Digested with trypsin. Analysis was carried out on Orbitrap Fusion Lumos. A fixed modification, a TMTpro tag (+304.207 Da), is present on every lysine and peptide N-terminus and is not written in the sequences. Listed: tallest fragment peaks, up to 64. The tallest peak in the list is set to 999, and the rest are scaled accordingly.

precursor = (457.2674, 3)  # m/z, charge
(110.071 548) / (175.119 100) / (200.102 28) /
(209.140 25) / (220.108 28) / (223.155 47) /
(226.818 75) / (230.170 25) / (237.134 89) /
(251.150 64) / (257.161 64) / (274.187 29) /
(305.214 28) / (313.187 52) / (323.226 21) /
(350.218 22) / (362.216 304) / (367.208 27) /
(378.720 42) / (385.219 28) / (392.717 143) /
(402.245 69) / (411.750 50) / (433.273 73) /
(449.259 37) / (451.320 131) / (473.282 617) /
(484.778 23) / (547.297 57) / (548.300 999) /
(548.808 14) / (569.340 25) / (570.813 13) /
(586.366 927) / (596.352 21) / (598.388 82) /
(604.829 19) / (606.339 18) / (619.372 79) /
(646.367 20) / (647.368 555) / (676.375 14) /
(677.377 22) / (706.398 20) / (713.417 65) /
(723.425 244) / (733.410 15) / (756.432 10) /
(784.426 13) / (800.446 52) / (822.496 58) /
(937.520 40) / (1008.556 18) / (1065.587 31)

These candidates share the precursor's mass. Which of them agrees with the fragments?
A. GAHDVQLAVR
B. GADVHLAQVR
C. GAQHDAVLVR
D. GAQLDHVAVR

B, i.e. GADVHLAQVR. Matched b and y ions stand at 9 for A, 19 for B, 6 for C and 6 for D.

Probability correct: 99%
Peak identities: 110.071 [H immonium]; 175.119 [y1]; 200.102 [internal AQ]; 209.140 [internal VH-CO]; 223.155 [internal HL-CO]; 237.134 [internal VH]; 251.150 [internal HL]; 257.161 [y2-NH3]; 274.187 [y2]; 305.214 [whole tag]; 313.187 [internal LAQ]; 350.218 [internal VHL]; 362.216 [y6++]; 385.219 [y3-NH3]; 392.717 [b5++]; 402.245 [y3]; 411.750 [y7++]; 433.273 [b2]; 449.259 [b6++]; 473.282 [y4]; 484.778 [b7++]; 548.300 [b3]; 548.808 [b8++]; 569.340 [y5-NH3]; 586.366 [y5]; 619.372 [a4]; 647.368 [b4]; 706.398 [y6-NH3]; 723.425 [y6]; 756.432 [a5]; 784.426 [b5]; 822.496 [y7]; 937.520 [y8]; 1008.556 [y9]